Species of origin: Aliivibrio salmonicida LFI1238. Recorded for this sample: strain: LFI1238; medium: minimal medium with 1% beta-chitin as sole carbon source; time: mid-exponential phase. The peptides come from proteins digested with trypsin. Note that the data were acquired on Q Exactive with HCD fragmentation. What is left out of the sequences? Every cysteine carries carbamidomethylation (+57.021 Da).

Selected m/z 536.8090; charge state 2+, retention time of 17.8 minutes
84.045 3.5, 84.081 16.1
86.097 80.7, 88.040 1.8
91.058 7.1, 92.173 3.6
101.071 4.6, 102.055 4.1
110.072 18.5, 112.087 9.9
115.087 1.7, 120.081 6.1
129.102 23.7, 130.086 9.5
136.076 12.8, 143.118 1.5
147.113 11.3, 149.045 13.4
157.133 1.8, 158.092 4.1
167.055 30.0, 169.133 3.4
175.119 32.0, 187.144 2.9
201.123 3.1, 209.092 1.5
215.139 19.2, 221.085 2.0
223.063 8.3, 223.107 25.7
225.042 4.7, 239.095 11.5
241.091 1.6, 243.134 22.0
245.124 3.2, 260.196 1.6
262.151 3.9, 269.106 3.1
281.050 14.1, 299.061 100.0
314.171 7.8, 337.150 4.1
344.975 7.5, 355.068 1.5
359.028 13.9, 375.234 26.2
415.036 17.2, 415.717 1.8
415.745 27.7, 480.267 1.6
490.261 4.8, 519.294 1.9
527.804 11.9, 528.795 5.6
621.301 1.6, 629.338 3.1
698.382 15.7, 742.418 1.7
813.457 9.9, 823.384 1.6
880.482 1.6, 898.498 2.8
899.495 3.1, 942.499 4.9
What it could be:
1. IEALRDISR (99%)
Modifications: none
Error: -0.2 ppm
Backbone bonds with an ion: 7 of 8
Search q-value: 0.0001
Protein: Acetyl-coenzyme A carboxylase carboxyl transferase subunit alpha (accA, B6EJW4)
Position in protein: 19-27
Order not fixed by the main ion series: L4-R5
Explained peaks:
y1+ 175.119
y2+ 262.151
y3+ 375.234
y4+ 490.261
y7++ 415.745
y8++ 480.267
b2+ 243.134
b3+ 314.171
b6+ 698.382
b8+ 898.498
y1-NH3+ 158.092
y2-NH3+ 245.124
y5-NH3+ 629.338
y6-NH3+ 742.418
y7-NH3+ 813.457
y8-NH3+ 942.499
b8-H2O+ 880.482
a2+ 215.139
parent-H2O++ 527.804
int. IS 201.123
immonium E-H2O 84.045
immonium L/I 86.097
immonium D 88.040
immonium E 102.055
immonium R-NH3 112.087
b8+ isotope 899.495